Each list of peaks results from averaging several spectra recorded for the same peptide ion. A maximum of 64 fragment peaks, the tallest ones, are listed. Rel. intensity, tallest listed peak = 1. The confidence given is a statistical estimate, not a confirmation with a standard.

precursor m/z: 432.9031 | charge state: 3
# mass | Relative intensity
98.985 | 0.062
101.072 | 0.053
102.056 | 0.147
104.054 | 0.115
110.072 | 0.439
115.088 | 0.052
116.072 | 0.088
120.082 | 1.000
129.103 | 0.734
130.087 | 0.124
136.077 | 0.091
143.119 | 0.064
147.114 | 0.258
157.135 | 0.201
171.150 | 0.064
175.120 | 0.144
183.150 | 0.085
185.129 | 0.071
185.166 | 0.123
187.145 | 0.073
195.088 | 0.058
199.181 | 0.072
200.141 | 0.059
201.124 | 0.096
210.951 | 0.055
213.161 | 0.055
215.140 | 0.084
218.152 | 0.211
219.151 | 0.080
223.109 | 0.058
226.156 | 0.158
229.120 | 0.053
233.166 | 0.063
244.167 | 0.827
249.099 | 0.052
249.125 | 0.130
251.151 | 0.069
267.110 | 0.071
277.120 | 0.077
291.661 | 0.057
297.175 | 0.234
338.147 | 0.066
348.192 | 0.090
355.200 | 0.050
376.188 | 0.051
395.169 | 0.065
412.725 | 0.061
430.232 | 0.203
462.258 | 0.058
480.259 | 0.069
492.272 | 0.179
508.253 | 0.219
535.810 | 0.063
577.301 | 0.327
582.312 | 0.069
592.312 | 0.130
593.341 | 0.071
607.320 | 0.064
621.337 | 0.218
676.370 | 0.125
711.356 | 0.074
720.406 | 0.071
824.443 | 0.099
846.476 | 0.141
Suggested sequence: LAEHGIVFGEPK (confidence 99%)
Modifications: none
Chemical formula: C60H93N15O17
Theoretical neutral mass: 1295.6874 Da
Explained intensity: 68%
Species: Escherichia coli
Order not fixed by the main ion series: G9-E10
Fragment annotation:
102.056: immonium E
110.072: immonium H
120.082: immonium F
129.103: y1-H2O
130.087: y1-NH3
147.114: y1
157.135: a2
185.129: b2
185.166: internal IV-CO
195.088: internal HG
213.161: internal IV
226.156: y2-H2O
244.167: y2
249.099: internal EH-H2O
267.110: internal EH
338.147: internal AEH
355.200: y3-H2O
395.169: internal AEHG
430.232: y4
480.259: a5
492.272: y9²⁺
508.253: b5
577.301: y5
592.312: y11²⁺
593.341: a6
621.337: b6
676.370: y6
720.406: b7
846.476: y8

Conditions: The sample is from Escherichia coli. Fragmentation was carried out by HCD.